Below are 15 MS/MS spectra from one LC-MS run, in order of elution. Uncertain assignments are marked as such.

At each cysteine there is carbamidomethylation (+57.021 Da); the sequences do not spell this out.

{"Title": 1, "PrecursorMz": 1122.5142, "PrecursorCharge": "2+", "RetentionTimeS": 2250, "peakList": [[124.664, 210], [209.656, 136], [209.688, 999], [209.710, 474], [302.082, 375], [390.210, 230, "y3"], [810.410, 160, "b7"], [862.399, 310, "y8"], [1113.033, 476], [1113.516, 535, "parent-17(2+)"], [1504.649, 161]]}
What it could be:
- EQLGRPEPETEDVSNGDTNR picked at isotope +1 (60%)
- none of these (40%)

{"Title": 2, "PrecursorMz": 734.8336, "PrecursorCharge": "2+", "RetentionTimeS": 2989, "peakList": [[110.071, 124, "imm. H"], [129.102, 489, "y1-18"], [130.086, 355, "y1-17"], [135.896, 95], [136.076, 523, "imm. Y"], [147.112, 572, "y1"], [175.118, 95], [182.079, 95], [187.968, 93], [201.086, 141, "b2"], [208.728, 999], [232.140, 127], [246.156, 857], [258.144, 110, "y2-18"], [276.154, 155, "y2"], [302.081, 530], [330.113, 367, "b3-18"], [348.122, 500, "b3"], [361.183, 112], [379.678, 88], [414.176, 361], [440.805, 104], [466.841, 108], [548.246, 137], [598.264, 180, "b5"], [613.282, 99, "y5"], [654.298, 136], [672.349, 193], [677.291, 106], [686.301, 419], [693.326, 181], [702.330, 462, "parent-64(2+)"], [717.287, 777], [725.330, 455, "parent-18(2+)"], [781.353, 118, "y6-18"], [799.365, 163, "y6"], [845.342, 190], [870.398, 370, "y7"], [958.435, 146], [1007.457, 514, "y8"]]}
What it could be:
- EAM(+15.99)IHAWSSYEK picked at isotope +1 (99%)
PTMs: oxidation on M3
Backbone bonds with an ion: 8 of 11
Source protein: Mannosyl-oligosaccharide 1,2-alpha-mannosidase MNS1 (MNS1, Q9C512)
Order not fixed by the main ion series: E1-A2, S8-Y10

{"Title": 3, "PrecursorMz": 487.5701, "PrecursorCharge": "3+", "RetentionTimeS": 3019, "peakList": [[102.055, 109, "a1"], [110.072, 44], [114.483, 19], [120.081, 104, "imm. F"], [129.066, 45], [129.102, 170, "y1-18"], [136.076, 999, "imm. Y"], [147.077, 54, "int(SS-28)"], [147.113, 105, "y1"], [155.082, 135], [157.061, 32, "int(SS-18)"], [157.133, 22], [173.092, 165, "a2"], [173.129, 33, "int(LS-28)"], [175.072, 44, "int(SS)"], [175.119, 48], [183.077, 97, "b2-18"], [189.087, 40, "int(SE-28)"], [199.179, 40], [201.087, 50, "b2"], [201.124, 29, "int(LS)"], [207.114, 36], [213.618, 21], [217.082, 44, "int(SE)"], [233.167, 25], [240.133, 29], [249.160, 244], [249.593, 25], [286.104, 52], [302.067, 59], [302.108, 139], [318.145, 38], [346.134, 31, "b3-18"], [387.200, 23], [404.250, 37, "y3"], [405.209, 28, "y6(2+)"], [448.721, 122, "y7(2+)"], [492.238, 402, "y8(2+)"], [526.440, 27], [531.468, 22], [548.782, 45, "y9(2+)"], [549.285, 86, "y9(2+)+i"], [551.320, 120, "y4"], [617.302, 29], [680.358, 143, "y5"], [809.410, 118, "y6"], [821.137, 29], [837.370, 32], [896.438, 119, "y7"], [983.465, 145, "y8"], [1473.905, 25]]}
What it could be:
- EAYLSSEEFKEK picked at isotope +1 (99%)
PTMs: none
Backbone bonds with an ion: 9 of 11
Order not fixed by the main ion series: E1-A2, K10-E11

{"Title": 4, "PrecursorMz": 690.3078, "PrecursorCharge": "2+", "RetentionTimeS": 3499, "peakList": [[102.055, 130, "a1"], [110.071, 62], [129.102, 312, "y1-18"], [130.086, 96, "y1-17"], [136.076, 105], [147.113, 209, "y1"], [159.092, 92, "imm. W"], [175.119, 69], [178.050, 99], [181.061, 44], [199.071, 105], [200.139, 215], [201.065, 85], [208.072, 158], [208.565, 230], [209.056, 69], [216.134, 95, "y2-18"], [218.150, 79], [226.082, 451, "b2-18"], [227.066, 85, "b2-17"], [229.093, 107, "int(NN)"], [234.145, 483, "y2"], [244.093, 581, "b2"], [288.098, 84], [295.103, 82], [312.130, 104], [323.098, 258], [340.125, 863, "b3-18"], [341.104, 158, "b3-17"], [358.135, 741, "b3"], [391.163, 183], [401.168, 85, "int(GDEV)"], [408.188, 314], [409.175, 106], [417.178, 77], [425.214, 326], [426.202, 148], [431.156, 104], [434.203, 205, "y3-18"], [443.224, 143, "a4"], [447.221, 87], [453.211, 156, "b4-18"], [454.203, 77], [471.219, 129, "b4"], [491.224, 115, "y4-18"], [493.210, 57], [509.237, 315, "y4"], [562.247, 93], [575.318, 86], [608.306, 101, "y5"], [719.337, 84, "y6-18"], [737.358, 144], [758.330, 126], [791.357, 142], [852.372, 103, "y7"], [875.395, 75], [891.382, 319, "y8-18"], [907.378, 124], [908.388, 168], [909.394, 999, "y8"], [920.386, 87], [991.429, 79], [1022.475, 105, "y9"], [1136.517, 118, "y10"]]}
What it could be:
- ENNIGDEVGW(+31.99)SK (90%)
PTMs: dioxidation on W10
Error: +0.7 ppm
Backbone bonds with an ion: 8 of 11
Order not fixed by the main ion series: E1-N2, D6-E7, G9-W10

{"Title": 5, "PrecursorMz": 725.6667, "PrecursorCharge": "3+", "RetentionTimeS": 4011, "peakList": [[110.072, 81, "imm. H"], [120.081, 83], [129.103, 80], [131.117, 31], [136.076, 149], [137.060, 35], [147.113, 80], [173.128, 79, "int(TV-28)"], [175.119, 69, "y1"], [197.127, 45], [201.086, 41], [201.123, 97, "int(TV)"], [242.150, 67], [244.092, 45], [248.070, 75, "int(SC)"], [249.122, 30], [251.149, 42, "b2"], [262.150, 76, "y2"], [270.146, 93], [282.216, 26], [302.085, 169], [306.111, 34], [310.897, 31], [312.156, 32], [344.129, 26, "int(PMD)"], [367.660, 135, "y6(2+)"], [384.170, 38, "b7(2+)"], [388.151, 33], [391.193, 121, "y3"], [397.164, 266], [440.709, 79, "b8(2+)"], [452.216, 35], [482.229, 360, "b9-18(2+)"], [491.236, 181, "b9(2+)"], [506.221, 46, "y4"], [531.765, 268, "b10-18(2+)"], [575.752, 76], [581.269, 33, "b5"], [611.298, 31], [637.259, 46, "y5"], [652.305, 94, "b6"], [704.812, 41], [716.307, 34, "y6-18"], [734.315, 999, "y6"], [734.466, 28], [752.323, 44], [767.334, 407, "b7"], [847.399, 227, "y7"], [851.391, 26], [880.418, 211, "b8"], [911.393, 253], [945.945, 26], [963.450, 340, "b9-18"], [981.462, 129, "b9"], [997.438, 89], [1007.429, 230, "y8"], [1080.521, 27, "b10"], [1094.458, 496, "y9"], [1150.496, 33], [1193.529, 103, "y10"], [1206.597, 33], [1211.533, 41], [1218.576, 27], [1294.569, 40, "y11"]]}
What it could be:
- HIESNADITVSCLPMDESR picked at isotope +1 (99%)
PTMs: only the fixed ones
Backbone bonds with an ion: 15 of 18
Order not fixed by the main ion series: H1-I2, E3-N5

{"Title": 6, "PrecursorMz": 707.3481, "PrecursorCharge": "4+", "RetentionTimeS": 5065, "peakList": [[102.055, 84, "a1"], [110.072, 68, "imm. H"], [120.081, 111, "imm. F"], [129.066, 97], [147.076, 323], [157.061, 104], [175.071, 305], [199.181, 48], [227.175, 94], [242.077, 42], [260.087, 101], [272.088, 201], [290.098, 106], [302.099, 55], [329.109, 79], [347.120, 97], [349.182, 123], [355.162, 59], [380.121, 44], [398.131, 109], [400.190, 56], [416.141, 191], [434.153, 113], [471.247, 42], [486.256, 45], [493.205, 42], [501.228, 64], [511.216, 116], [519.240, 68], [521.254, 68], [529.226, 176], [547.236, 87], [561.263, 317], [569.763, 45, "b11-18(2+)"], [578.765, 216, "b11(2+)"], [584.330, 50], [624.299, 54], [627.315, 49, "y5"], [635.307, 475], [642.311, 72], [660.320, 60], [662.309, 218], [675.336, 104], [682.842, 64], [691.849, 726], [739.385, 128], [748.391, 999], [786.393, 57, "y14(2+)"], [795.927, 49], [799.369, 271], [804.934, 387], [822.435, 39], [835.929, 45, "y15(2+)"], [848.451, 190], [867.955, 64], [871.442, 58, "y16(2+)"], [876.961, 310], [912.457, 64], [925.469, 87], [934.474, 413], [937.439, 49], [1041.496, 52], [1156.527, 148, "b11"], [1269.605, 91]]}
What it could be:
- EAIHATEQ(+0.98)GFAVGMHAALHINPYYGK (50%)
- EAIHATEQGFAVGMHAALHINPYYGK picked at isotope +1 (10%)
- none of these (40%)
A deamidated peptide is hard to tell from a heavier isotope of the unmodified one.

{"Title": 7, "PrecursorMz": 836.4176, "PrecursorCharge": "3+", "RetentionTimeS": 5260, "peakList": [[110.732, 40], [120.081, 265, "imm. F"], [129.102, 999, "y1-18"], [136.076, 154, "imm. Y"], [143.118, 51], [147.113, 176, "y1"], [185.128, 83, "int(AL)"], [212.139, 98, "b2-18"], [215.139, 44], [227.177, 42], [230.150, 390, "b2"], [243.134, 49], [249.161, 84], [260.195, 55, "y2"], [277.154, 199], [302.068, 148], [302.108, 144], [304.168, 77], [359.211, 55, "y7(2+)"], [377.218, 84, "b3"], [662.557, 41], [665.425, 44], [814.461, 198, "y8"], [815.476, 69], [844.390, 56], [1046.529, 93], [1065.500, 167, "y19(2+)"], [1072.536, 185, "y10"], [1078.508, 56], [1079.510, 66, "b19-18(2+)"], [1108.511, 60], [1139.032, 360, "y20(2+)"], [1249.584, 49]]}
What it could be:
- TKFGFDDAFNYKEEPDLSAALK picked at isotope +1 (90%)
PTMs: none
Backbone bonds with an ion: 7 of 21
Order not fixed by the main ion series: T1-K2, G4-K12, D16-A20

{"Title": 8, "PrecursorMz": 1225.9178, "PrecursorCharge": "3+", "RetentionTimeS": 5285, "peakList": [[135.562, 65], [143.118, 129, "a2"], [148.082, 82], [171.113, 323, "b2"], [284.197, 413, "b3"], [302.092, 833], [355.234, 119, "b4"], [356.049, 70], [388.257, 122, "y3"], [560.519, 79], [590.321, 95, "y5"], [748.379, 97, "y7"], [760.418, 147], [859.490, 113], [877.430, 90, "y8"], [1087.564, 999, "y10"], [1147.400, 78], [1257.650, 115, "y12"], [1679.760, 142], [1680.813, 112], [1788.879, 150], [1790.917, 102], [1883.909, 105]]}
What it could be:
- AVIASFTNFEDSSSNQKDEAM(+15.99)AGGLPIESASDLQK picked at isotope +2 (80%)
- none of these (20%)

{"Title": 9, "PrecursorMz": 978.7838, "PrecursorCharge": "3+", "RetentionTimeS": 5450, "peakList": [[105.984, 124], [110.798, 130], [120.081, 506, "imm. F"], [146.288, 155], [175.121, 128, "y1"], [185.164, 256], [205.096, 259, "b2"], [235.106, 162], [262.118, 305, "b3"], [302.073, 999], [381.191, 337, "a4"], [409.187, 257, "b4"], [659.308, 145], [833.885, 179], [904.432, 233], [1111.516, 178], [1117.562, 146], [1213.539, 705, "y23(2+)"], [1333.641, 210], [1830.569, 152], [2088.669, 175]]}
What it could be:
- GFGFVNFNDEGAATAAISEM(+15.99)DGKELNGR picked at isotope +1 (55%)
- GFGFVNFNDEGAATAAISEM(+15.99)DGKELN(+0.98)GR (5%)
- none of these (40%)
A deamidated peptide is hard to tell from a heavier isotope of the unmodified one.

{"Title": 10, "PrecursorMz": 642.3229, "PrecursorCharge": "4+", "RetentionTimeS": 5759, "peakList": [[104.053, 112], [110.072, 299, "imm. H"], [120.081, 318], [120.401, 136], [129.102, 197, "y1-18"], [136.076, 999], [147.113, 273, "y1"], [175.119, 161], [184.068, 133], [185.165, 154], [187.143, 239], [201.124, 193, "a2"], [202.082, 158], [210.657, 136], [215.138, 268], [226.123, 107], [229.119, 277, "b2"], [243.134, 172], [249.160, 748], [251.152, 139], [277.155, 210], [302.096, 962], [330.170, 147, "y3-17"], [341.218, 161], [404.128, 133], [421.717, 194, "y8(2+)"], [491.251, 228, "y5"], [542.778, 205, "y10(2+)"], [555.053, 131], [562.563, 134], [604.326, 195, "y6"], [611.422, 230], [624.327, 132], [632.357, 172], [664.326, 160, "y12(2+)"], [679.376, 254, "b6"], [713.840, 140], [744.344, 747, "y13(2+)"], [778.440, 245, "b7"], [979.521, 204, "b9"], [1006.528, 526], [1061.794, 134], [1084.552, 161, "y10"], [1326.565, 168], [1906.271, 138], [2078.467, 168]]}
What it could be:
- LN(+0.98)HLSLVSNVCNELETHLGSAEK picked at isotope +1 (90%)
PTMs: deamidation on N2
Backbone bonds with an ion: 11 of 22
Order not fixed by the main ion series: L1-N2, H3-L6, S8-N9, N12-E13, L14-E15, T16-H17, G19-E22

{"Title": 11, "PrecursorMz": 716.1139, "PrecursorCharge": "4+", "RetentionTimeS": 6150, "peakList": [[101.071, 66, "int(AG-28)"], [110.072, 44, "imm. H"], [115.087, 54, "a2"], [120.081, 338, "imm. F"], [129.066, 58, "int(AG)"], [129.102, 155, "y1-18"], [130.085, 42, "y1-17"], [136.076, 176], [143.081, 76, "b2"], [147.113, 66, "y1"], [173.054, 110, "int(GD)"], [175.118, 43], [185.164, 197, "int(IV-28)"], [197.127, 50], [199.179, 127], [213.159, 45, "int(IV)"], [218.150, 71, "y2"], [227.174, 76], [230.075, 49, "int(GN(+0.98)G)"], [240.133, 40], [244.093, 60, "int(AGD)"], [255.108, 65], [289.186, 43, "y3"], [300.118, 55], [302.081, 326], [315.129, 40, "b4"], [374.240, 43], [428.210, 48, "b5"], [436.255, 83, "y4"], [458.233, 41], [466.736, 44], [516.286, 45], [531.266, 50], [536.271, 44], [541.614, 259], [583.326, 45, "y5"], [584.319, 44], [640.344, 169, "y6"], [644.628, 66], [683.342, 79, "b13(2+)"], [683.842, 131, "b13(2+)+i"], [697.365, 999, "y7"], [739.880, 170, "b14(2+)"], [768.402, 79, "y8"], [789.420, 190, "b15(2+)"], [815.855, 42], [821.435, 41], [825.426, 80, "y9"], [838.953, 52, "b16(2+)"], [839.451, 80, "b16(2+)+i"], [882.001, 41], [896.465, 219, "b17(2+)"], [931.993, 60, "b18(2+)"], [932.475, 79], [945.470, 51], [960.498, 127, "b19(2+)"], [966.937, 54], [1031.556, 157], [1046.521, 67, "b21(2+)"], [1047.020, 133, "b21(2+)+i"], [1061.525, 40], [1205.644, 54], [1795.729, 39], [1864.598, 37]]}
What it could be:
- AAGDLEKPLEGFHIVVDAGN(+0.98)GAGGFFAAK picked at isotope +2 (90%)
PTMs: deamidation on N20
Backbone bonds with an ion: 19 of 28
Order not fixed by the main ion series: G3-D4, E6-H13

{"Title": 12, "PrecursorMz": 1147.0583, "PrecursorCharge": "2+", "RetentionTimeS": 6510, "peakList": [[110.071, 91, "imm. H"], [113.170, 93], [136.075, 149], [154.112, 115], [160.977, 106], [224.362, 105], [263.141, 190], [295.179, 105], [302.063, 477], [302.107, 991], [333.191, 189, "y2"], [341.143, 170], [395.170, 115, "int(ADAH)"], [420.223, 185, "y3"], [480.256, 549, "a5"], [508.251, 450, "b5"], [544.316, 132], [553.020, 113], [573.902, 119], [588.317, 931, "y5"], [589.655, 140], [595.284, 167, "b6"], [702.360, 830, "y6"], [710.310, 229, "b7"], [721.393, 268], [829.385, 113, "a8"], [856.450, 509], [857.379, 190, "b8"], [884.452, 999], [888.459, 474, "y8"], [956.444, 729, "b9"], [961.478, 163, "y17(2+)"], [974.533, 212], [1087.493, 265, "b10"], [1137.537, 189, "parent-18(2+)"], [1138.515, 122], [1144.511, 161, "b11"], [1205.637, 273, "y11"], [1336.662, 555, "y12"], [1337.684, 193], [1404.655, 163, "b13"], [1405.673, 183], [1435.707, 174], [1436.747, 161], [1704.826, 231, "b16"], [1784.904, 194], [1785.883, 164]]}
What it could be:
- IADAHSDFVMGFISVNPASWK picked at isotope +1 (99%)
PTMs: none
Backbone bonds with an ion: 13 of 20
Order not fixed by the main ion series: I1-A4, F12-I13, S14-V15, P17-A18, W20-K21

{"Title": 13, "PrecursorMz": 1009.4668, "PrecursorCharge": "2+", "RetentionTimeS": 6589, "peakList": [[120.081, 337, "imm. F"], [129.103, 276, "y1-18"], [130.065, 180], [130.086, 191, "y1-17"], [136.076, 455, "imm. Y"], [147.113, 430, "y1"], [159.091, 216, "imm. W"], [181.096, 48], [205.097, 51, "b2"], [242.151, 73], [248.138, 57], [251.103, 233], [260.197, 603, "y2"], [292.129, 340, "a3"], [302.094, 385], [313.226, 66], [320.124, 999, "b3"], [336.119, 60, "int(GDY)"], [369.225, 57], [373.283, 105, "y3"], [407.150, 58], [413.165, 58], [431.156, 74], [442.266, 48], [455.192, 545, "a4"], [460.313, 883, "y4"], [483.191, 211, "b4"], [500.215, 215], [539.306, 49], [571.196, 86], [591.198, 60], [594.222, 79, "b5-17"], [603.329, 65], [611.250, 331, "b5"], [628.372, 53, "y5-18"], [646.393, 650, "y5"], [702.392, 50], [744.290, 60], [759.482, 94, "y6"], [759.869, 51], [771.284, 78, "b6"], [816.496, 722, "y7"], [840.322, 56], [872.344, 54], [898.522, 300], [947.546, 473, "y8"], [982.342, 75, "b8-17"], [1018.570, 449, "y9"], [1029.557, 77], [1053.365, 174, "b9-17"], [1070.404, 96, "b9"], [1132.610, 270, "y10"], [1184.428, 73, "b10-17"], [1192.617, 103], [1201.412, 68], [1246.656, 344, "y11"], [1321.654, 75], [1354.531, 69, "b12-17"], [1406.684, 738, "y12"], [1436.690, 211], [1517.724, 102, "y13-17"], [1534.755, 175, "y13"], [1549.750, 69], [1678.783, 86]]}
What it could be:
- FGDYQCNNAMGLWSLIK picked at isotope +1 (50%)
- FGDYQCNNAMGLWSIIK picked at isotope +1 (50%)
These differ only by I and L, which have the same mass.

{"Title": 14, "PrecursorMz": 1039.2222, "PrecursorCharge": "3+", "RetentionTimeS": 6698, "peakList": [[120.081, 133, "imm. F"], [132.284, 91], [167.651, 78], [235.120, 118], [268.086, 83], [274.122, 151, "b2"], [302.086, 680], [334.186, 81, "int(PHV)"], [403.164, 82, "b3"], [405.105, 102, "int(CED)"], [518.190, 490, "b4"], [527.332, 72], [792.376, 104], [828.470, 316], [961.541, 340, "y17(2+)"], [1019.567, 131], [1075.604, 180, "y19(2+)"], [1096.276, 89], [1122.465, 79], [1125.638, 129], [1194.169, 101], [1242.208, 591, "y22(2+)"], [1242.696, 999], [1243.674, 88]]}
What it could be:
- ICEDIPHVLDTEVPGLAERPINIFLPR picked at isotope +2 (60%)
- none of these (40%)

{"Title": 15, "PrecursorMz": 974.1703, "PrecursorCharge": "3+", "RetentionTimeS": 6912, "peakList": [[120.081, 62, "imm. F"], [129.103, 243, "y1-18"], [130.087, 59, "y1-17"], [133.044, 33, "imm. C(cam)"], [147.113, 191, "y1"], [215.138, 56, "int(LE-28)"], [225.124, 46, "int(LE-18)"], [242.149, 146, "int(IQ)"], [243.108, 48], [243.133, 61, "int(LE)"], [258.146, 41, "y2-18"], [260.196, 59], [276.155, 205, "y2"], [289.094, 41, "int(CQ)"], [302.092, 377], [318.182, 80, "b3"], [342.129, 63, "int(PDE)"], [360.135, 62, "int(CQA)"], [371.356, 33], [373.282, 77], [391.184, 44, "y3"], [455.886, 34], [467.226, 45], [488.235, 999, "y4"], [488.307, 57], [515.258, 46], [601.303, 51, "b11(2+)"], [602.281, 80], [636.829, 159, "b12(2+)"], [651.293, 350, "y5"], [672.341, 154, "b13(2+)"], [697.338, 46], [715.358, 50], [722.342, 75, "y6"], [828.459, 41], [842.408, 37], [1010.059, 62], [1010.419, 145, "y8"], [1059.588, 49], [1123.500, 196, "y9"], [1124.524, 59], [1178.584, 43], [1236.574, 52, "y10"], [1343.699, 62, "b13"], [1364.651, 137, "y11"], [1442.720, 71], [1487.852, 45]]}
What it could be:
- GFLLESKPEEAAAVIQIICQAYPDEK picked at isotope +1 (99%)
PTMs: only the fixed ones
Backbone bonds with an ion: 14 of 25
Order not fixed by the main ion series: G1-L3, L4-A11, V14-I15, C19-Q20

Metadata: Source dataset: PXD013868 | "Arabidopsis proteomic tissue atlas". Sample from Arabidopsis thaliana. Atlas of the proteome and phosphoproteome of 30 tissues of Arabidopsis thaliana Col-0, with protein complex profiling by size-exclusion chromatography in leaf, flower and root, and a seed protein chase experiment with cycloheximide or MG132 over 8 to 24 h. Each sample was deeply fractionated offline, so runs are fractions of samples. Tissues homogenized, trypsin digested; full proteome fractionated by hydrophilic strong anion exchange (24 fractions), phosphopeptides IMAC-enriched and basic RP fractionated; native SEC (Superose 6, 80 fractions); DDA on Q Exactive HF. Recorded for this sample: strain: Columbia-0; genotype: wild type. Proteins were subjected to digestion with trypsin. Note that the data were acquired on Q Exactive HF with HCD fragmentation.